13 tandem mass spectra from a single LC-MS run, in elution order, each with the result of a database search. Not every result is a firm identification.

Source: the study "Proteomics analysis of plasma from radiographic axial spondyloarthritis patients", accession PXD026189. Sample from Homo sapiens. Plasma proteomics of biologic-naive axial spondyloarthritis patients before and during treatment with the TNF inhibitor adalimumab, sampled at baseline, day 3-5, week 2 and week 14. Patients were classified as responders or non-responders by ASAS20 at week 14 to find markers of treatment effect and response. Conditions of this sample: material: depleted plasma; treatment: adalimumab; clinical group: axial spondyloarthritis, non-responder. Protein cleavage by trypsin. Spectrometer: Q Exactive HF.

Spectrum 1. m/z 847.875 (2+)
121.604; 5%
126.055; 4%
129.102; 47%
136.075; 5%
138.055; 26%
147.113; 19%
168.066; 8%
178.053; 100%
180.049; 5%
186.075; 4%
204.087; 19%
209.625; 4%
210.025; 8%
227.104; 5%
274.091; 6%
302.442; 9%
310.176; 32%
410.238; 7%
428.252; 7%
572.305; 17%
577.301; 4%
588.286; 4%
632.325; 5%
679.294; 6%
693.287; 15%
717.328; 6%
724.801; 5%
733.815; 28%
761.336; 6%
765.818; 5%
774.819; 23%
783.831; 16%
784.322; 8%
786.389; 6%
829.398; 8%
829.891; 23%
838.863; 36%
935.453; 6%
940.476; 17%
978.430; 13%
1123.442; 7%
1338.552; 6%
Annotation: 147.113 -> y1 +K | 310.176 -> y2 +Y | 572.305 -> y4 +YV | 786.389 -> y6 +VD | 940.476 -> y8 +PG | 1338.552 -> y11 +AC[Carbamidomethyl]E[Cation:Ca] | 733.815 -> y12^2 +K | 428.252 -> b4 | 588.286 -> b5 +C[Carbamidomethyl] | 1123.442 -> b10 | 693.287 -> b12^2 +YV | 774.819 -> b13^2 +Y | 129.102 -> y1-H2O | 724.801 -> y12-H2O^2 | 410.238 -> b4-H2O | 765.818 -> b13-H2O^2 | 838.863 -> precursor-H2O^2 | 136.075 -> immonium Y
Ranked matches:
#1 LDKAC[Carbamidomethyl]EPGVDYVYK, carrying a calcium ion in place of two protons (+37.947 Da) at an undetermined site 0.90
Neutral mass: 1693.735 Da

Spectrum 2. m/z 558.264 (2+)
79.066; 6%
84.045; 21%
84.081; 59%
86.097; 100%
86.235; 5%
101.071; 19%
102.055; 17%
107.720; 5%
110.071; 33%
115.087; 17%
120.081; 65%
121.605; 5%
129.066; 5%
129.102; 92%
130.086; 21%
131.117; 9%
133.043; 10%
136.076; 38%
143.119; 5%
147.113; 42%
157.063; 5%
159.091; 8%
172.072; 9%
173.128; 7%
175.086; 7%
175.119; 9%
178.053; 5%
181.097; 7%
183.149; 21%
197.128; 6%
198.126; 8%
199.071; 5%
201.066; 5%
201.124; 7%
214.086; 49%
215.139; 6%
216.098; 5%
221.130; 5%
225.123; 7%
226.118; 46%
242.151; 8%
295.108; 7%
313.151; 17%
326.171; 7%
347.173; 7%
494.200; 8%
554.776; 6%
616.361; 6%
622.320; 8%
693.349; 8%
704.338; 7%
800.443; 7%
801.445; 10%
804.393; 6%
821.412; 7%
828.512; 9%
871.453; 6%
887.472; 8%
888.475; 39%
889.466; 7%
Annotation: 147.113 -> y1 +K | 622.320 -> y5 | 693.349 -> y6 +A | 821.412 -> y7 +Q | 295.108 -> b2 +FM[Oxidation] | 494.200 -> b4 +QA | 129.102 -> y1-H2O | 130.086 -> y1-NH3 | 804.393 -> y7-NH3 | 84.045 -> immonium Q-NH3 | 84.081 -> immonium K-NH3 | 101.071 -> immonium Q | 120.081 -> immonium F | 159.091 -> immonium W
Ranked matches:
#1 FM[Oxidation]QAVTGW[Dioxidation]K 0.50
#2 another sequence or form 0.50
Neutral mass: 1114.513 Da

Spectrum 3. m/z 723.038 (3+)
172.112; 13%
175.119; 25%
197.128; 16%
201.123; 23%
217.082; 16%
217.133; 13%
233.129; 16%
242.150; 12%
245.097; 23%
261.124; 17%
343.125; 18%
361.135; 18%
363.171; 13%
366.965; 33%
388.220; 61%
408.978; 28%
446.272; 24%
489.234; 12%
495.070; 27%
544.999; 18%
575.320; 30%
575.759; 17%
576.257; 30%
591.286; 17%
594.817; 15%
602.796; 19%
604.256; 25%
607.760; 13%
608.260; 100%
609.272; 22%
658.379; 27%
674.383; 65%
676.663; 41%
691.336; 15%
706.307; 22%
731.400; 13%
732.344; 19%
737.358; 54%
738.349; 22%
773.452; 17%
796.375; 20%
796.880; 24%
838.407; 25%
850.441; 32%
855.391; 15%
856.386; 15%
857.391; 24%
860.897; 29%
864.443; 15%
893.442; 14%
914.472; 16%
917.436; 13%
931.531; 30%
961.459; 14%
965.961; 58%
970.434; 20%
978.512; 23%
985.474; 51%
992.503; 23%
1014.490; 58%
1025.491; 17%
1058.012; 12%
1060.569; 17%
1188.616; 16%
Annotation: 175.119 -> y1 +R | 446.272 -> y4 +LTG | 575.320 -> y5 +E | 674.383 -> y6 +V | 773.452 -> y7 +V | 931.531 -> y9 +GT | 1060.569 -> y10 +E | 737.358 -> b6 | 850.441 -> b7 +I | 591.286 -> b5-H2O
Ranked matches:
#1 LH[Carbamidomethyl]TEAQIQEEGTVVELTGR 0.70
#2 another sequence or form 0.30
Neutral mass: 2166.092 Da

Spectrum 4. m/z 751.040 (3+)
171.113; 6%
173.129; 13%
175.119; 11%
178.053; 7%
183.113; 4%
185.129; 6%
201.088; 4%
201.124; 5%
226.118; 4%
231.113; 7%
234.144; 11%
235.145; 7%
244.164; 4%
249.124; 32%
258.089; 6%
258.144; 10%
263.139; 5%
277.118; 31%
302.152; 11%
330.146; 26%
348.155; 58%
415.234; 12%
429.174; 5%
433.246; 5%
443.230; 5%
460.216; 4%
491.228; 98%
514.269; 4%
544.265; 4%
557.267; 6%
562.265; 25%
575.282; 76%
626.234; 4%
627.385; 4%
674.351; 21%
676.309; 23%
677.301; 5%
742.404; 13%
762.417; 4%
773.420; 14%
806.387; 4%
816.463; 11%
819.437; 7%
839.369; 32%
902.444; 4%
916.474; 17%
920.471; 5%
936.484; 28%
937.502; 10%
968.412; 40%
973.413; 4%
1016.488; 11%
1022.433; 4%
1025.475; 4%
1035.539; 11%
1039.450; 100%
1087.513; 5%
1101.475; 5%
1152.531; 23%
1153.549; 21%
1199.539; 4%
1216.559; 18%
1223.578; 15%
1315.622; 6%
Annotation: 575.282 -> y4 | 674.351 -> y5 +V | 773.420 -> y6 +V | 936.484 -> y7 +Y | 1035.539 -> y8 +V | 627.385 -> b6 | 742.404 -> b7 +D | 902.444 -> b8 +C[Carbamidomethyl] | 1016.488 -> b9 +N | 1087.513 -> b10 +A | 544.265 -> b10^2 | 1216.559 -> b11 +E | 1315.622 -> b12 +V | 258.144 -> y2-H2O | 460.216 -> y3-H2O | 557.267 -> y4-H2O | 1199.539 -> b11-NH3 | 429.174 -> int(PW[Oxidation]E)
Ranked matches:
#1 KLGQSLDC[Carbamidomethyl]NAEVYVVPW[Oxidation]EK 0.70
#2 another sequence or form 0.30
Neutral mass: 2250.098 Da

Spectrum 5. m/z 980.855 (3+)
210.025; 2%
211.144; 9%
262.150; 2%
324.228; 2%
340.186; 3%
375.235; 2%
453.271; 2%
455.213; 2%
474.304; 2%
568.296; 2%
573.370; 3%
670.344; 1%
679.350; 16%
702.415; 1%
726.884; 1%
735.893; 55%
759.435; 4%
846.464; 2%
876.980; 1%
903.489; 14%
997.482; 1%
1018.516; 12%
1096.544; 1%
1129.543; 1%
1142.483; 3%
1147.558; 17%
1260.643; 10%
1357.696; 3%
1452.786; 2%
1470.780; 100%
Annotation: no assignments
Ranked matches: no peptide assigned
Neutral mass: 2939.543 Da

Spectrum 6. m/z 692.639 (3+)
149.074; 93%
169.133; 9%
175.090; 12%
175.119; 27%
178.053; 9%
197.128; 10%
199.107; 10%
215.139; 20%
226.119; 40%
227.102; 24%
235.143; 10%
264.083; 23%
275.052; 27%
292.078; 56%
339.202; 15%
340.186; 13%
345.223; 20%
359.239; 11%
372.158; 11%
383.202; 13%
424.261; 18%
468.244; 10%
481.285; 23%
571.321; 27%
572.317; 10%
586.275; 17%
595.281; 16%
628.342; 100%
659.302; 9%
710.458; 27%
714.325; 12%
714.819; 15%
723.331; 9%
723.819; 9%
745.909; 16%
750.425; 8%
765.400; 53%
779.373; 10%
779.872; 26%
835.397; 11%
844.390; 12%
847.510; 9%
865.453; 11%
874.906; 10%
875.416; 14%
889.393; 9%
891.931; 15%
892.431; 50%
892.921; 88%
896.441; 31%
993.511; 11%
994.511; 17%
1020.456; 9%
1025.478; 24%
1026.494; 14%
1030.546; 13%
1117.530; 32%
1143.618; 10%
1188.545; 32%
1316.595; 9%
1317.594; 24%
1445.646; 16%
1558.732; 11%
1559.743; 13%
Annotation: 175.119 -> y1 +R | 345.223 -> y3 +GL | 571.321 -> y5 +PE | 628.342 -> y6 +G | 765.400 -> y7 +H | 383.202 -> y7^2 | 896.441 -> y8 +M | 1025.478 -> y9 +E | 1188.545 -> y10 +Y | 1317.594 -> y11 +Q[Deamidated] | 659.302 -> y11^2 | 1445.646 -> y12 +Q | 723.331 -> y12^2 | 1558.732 -> y13 +L | 779.872 -> y13^2 | 844.390 -> y14^2 +Q[Deamidated] | 892.921 -> y15^2 +P | 292.078 -> b2 +MC[Carbamidomethyl] | 714.325 -> y12-H2O^2 | 714.819 -> y12-NH3^2 | 835.397 -> y14-H2O^2 | 264.083 -> a2 | 199.107 -> int(PQ[Deamidated]-CO) | 227.102 -> int(PQ[Deamidated]) | 340.186 -> int(PQ[Deamidated]L) | 468.244 -> int(PQ[Deamidated]LQ) | 1559.743 -> y13 iso1
Ranked matches:
#1 MC[Carbamidomethyl]PQ[Deamidated]LQQ[Deamidated]YEMHGPEGLR 0.90
#2 MC[Carbamidomethyl]PQ[Deamidated]LQ[Deamidated]QYEMHGPEGLR 0.05
Positional isomers that this scan does not fully resolve.
Calculated mass: 2074.8911 Da
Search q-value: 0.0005
Protein match: Alpha-2-macroglobulin (A2M, P01023)
Species: Homo sapiens
Neutral mass: 2074.895 Da
Residues whose order the peaks leave open: M1-C2, P13-E14, G15-L16

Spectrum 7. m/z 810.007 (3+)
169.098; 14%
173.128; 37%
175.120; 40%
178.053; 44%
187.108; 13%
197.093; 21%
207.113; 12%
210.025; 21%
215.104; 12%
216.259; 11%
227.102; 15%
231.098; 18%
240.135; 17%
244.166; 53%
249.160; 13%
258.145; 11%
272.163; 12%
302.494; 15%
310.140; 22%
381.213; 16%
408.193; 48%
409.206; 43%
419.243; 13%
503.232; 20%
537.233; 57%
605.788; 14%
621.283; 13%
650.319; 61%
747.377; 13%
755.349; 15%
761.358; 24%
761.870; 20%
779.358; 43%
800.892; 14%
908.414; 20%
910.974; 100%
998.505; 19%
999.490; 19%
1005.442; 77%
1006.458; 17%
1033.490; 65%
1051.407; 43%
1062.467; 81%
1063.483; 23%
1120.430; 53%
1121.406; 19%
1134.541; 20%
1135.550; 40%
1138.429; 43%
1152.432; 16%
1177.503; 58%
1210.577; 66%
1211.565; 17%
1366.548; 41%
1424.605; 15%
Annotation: 408.193 -> y3 +C[Carbamidomethyl]TK | 537.233 -> y4 +E | 650.319 -> y5 +I | 779.358 -> y6 +E | 908.414 -> y7 +E | 1005.442 -> y8 +P | 503.232 -> y8^2 | 1062.467 -> y9 +G | 1177.503 -> y10 +D | 215.104 -> b2 +[Acetyl]-AT | 1051.407 -> b9 | 1138.429 -> b10 +S | 1366.548 -> b12 +LD | 761.358 -> y6-H2O | 197.093 -> b2-H2O | 1120.430 -> b10-H2O | 187.108 -> a2 | 227.102 -> int(PE)
Ranked matches:
#1 [Acetyl]-ATFGC[Carbamidomethyl]HDGYSLDGPEEIEC[Carbamidomethyl]TK 0.70
#2 another sequence or form 0.30
Neutral mass: 2426.999 Da

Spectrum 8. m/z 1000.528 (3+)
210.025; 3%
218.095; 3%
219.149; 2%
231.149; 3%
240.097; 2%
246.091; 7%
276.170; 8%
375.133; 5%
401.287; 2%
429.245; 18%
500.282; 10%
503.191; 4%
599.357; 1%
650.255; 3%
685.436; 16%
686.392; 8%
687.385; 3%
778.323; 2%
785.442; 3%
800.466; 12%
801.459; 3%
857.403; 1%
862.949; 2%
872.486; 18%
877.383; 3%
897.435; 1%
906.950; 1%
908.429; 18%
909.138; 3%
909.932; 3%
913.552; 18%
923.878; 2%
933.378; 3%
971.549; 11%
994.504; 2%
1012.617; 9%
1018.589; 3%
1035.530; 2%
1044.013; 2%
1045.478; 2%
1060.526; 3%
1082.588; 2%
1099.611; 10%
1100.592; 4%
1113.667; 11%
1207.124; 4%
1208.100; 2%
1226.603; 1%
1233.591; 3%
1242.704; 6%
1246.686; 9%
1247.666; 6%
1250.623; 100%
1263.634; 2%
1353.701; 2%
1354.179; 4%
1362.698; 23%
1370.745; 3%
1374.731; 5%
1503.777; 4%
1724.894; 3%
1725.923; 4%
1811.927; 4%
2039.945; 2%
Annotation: 401.287 -> y3 +IIR | 685.436 -> y6 +GNL | 800.466 -> y7 +D | 913.552 -> y8 +L | 1012.617 -> y9 +V | 1113.667 -> y10 +T | 1242.704 -> y11 +E | 1370.745 -> y12 +Q | 1724.894 -> y15 +PEQ | 862.949 -> y15^2 | 1811.927 -> y16 +S | 1207.124 -> y21^2 | 1263.634 -> y22^2 +L | 1362.698 -> y24^2 +PT | 276.170 -> b2 +FK | 1060.526 -> b9 | 1044.013 -> b18^2 | 1353.701 -> y24-H2O^2 | 1354.179 -> y24-NH3^2 | 994.504 -> precursor-H2O^3
Ranked matches:
#1 FKPTLSQ[Deamidated]QQ[Deamidated]KSPEQQETVLDGNLIIR 0.30
#2 FKPTLSQ[Deamidated]Q[Deamidated]QKSPEQQETVLDGNLIIR 0.30
#3 FKPTLSQQ[Deamidated]Q[Deamidated]KSPEQQETVLDGNLIIR 0.30
Positional isomers that this scan does not fully resolve.
Protein match: Inter-alpha-trypsin inhibitor heavy chain H4 (ITIH4, Q14624)
Species: Homo sapiens
Neutral mass: 2998.562 Da

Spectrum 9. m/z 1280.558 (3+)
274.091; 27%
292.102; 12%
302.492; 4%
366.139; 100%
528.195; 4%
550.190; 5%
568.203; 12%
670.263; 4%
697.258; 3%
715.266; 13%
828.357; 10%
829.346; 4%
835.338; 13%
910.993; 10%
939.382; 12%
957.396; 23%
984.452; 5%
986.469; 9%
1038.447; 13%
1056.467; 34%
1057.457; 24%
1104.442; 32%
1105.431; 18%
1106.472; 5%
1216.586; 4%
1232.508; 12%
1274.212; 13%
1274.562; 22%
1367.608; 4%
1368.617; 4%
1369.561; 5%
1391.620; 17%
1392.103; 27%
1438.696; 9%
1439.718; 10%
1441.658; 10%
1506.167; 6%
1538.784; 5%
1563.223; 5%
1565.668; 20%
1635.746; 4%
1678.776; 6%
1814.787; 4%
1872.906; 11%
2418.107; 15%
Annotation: 835.338 -> y6 | 1104.442 -> y9 +PGN[Deamidated] | 1232.508 -> y10 +Q | 1369.561 -> y11 +H | 1565.668 -> y13 +PV | 1391.620 -> y24^2 | 1635.746 -> y28^2 | 568.203 -> b5 | 715.266 -> b6 +F | 828.357 -> b7 +L | 957.396 -> b8 +E | 1056.467 -> b9 +V | 1367.608 -> b24^2 | 550.190 -> b5-H2O | 697.258 -> b6-H2O | 939.382 -> b8-H2O | 1038.447 -> b9-H2O | 1274.212 -> precursor-NH3^3
Ranked matches:
#1 EGDHEFLEVPEAQEDVEATFPVHQPGN[Deamidated]YSC[Carbamidomethyl]SYR with an M+2 precursor 0.90
Calculated mass: 3836.6537 Da
Protein match: Alpha-1B-glycoprotein (A1BG, P04217)
Species: Homo sapiens
Neutral mass: 3838.652 Da (M+2 peak)
Residues whose order the peaks leave open: E1-E5, P10-F20, P21-V22, P25-N27, Y28-R33

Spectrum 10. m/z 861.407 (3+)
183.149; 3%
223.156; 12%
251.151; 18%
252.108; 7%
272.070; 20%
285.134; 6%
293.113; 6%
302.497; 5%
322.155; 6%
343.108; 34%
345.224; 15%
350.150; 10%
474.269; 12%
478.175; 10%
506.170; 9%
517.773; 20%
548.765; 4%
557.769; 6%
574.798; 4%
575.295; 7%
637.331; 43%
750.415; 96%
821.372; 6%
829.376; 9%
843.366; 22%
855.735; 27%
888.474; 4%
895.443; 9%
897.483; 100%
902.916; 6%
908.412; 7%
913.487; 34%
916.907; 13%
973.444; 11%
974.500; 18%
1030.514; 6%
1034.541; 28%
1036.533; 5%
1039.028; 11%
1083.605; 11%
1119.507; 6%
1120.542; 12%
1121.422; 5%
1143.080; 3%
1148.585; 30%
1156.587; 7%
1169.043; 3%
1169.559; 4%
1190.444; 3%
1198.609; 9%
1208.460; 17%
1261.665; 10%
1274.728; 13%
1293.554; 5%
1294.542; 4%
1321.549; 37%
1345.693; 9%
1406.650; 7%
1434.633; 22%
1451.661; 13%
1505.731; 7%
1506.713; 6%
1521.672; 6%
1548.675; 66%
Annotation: 345.224 -> y3 +VAR | 474.269 -> y4 +E | 637.331 -> y5 +Y | 750.415 -> y6 +L | 897.483 -> y7 +F | 1034.541 -> y8 +H | 517.773 -> y8^2 | 1148.585 -> y9 +N | 574.798 -> y9^2 | 1261.665 -> y10 +L | 974.500 -> y16^2 | 1039.028 -> y17^2 +E | 1120.542 -> y18^2 +Y | 272.070 -> b2 +C[Carbamidomethyl]Q[Ammonia-loss] | 343.108 -> b3 +A | 506.170 -> b4 +Y | 1121.422 -> b9 | 1208.460 -> b10 +S | 1321.549 -> b11 +L | 1434.633 -> b12 +L | 1548.675 -> b13 +N | 843.366 -> b14^2 +H | 916.907 -> b15^2 +F | 973.444 -> b16^2 +L | 1119.507 -> b18^2 +YE | 1169.043 -> b19^2 +V | 1030.514 -> y17-NH3^2 | 1190.444 -> b10-H2O | 478.175 -> a4 | 1293.554 -> a11 | 855.735 -> precursor-NH3^3 | 252.108 -> int(NH) | 285.134 -> int(HF) | 293.113 -> int(YE)
Ranked matches:
#1 C[Carbamidomethyl]Q[Ammonia-loss]AYESNRESLLNHFLYEVAR 0.75
#2 another sequence or form 0.25
Neutral mass: 2581.199 Da

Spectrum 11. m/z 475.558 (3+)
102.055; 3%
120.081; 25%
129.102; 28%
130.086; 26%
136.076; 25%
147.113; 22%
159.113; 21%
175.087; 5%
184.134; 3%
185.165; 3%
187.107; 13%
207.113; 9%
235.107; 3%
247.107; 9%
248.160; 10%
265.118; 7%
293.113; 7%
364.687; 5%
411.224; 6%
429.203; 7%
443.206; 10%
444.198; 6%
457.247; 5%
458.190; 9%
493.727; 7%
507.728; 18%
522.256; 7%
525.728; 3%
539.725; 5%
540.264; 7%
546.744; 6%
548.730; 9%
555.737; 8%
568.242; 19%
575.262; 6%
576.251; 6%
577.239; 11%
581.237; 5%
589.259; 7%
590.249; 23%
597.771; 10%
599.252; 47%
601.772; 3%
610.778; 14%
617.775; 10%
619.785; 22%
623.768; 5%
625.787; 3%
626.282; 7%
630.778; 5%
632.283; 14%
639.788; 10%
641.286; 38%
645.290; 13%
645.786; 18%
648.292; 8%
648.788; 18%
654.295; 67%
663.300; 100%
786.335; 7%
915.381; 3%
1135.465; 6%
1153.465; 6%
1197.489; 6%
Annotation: 147.113 -> y1 +K | 248.160 -> y2 +T | 411.224 -> y3 +Y | 540.264 -> y4 +E | 619.785 -> y10^2 | 663.300 -> y11^2 +S | 187.107 -> b2 +VS | 129.102 -> y1-H2O | 130.086 -> y1-NH3 | 522.256 -> y4-H2O | 610.778 -> y10-H2O^2 | 654.295 -> y11-H2O^2 | 159.113 -> a2 | 207.113 -> int(SF-CO) | 235.107 -> int(SF) | 247.107 -> int(YT-H2O) | 265.118 -> int(YT) | 293.113 -> int(EY) | 102.055 -> immonium E | 120.081 -> immonium F | 136.076 -> immonium Y
Ranked matches:
#1 VSFLSALEEYTK with a calcium ion in place of two protons (+37.947 Da) (unlocalised) 0.90
Protein match: Apolipoprotein A-I (APOA1, P02647)
Species: Homo sapiens
Neutral mass: 1423.652 Da

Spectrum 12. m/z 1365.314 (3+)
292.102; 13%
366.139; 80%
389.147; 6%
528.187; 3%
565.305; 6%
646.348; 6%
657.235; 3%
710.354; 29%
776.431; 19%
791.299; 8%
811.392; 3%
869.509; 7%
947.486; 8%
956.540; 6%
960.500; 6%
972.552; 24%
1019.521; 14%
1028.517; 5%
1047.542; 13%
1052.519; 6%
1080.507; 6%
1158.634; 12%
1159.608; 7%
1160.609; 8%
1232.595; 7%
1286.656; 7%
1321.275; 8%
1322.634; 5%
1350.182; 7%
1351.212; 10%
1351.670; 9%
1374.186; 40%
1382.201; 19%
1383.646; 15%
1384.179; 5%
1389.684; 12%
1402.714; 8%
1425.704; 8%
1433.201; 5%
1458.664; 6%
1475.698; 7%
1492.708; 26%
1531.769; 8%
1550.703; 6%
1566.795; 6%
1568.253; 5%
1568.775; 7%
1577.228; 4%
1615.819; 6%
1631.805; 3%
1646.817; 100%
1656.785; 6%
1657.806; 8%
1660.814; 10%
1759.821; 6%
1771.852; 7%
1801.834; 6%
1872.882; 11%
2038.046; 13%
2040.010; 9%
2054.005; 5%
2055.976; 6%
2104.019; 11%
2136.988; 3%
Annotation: 1566.795 -> y13 | 2038.046 -> y17 | 1019.521 -> y17^2 | 1374.186 -> y23^2 | 1568.253 -> y26^2 +WTT | 1321.275 -> y33^3 | 791.299 -> b7-H2O
Ranked matches:
#1 EAYC[Carbamidomethyl]LDGM[Oxidation]WTTPPLC[Carbamidomethyl]LEPC[Carbamidomethyl]TLSFTEMEKNNLLLK with an M+3 precursor 0.50
#2 EAYC[Carbamidomethyl]LDGMW[Oxidation]TTPPLC[Carbamidomethyl]LEPC[Carbamidomethyl]TLSFTEMEKNNLLLK with an M+3 precursor 0.10
#3 another sequence or form 0.40
Positional isomers that this scan does not fully resolve.
Neutral mass: 4092.920 Da (M+3 peak)

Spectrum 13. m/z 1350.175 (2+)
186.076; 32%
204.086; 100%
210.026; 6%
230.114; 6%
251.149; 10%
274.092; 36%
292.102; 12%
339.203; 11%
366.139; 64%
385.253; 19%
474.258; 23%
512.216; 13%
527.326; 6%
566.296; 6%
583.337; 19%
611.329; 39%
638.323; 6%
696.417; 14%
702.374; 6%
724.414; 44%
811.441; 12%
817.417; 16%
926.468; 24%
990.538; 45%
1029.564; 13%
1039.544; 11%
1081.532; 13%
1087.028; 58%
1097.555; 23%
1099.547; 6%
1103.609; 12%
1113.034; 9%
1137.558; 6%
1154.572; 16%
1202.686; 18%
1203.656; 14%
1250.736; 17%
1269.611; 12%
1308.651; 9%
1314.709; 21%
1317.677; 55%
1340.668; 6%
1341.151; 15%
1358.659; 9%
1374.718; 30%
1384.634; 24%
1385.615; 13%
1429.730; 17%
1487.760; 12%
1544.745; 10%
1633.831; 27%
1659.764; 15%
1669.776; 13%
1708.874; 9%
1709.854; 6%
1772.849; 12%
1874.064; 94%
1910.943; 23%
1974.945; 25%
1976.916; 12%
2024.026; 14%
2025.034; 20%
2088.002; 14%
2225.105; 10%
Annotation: 385.253 -> y3 +PLR | 527.326 -> y5 +AA | 1029.564 -> y9 | 1314.709 -> y12 +GLD | 1429.730 -> y13 +D | 1544.745 -> y14 +D | 1659.764 -> y15 +D | 1772.849 -> y16 +L | 1974.945 -> y18 +SD | 2088.002 -> y19 +L | 2225.105 -> y20 +H | 1113.034 -> y20^2 | 611.329 -> b6 | 724.414 -> b7 +L | 811.441 -> b8 +S | 926.468 -> b9 +D | 1039.544 -> b10 +L | 1154.572 -> b11 +D | 1269.611 -> b12 +D | 1384.634 -> b13 +D | 1669.776 -> b16 +GLD | 1708.874 -> y16-CH4SO | 696.417 -> a7 | 1340.668 -> precursor-H2O^2 | 1341.151 -> precursor-NH3^2
Ranked matches:
#1 FGGVLHLSDLDDDGLDEIIM[Oxidation]AAPLR with an M+1 precursor 0.99
Calculated mass: 2697.3320 Da
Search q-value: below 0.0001
Protein match: Phosphatidylinositol-glycan-specific phospholipase D (GPLD1, P80108)
Species: Homo sapiens
Neutral mass: 2698.335 Da (M+1 peak)
Residues whose order the peaks leave open: F1-L5, G14-D16, E17-M20, P23-R25